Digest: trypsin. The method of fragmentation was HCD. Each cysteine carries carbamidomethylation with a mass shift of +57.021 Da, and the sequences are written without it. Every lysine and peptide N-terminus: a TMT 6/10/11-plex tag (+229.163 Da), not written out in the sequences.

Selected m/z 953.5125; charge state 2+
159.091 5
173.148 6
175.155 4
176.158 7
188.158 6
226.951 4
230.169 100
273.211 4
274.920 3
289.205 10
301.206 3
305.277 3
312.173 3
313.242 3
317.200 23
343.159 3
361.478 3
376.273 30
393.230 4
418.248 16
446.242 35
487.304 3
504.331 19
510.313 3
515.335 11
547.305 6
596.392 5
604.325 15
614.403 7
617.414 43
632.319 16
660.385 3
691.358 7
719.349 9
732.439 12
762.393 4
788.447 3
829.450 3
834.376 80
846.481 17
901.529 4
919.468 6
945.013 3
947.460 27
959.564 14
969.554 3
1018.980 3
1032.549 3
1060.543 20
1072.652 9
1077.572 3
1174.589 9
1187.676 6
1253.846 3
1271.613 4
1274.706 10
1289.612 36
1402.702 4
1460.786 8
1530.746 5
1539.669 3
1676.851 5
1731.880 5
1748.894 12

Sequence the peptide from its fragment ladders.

Precursor record: m/z 953.5125 | charge 2+ | neutral mass 1905.010 Da.

y series, read from the C-terminus, beginning at water plus a proton (19.018):
y1 376.273: +357.255 = K(+229.16)
y2 504.331: +128.058 = Q
y3 617.414: +113.083 = L/I
y4 732.439: +115.025 = D
y5 846.481: +114.042 = N
y6 959.564: +113.083 = L/I
y7 1072.652: +113.088 = L/I
y8 1187.676: +115.024 = D
y9 1274.706: +87.030 = S
y10 1460.786: +186.080 = W
Between the last y ion and the whole peptide (MH+): 445.23 = possibly D + T, or E + S, after taking off the terminal +229.16 (order not shown)

b series, read from the N-terminus, beginning at a proton (1.007):
b1 317.200: +316.193 = S with the terminal +229.16
b2 446.242: +129.042 = E
b3 632.319: +186.077 = W
b4 719.349: +87.030 = S
b5 834.376: +115.027 = D
b6 947.460: +113.084 = L/I
b7 1060.543: +113.083 = L/I
b8 1174.589: +114.046 = N
b9 1289.612: +115.023 = D
b10 1402.702: +113.090 = L/I
b11 1530.746: +128.044 = Q
The gap from the last b ion to the whole peptide (MH+, less water) is 357.26, which corresponds to K(+229.16)

The match is SEWSDLLNDLQK (calculated mass 1905.025 Da). These steps cannot tell L from I.

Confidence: 99%
Fragment matches:
376.273,y1
504.331,y2
617.414,y3
732.439,y4
846.481,y5
959.564,y6
1072.652,y7
1187.676,y8
1274.706,y9
1460.786,y10
317.200,b1
446.242,b2
632.319,b3
719.349,b4
834.376,b5
947.460,b6
1060.543,b7
1174.589,b8
1289.612,b9
1402.702,b10
1530.746,b11
487.304,y2-17
829.450,y5-17
1271.613,b9-18
289.205,a1
418.248,a2
604.325,a3
691.358,a4
919.468,a6
1032.549,a7
343.159,int LND
159.091,immonium W
230.169,intact tag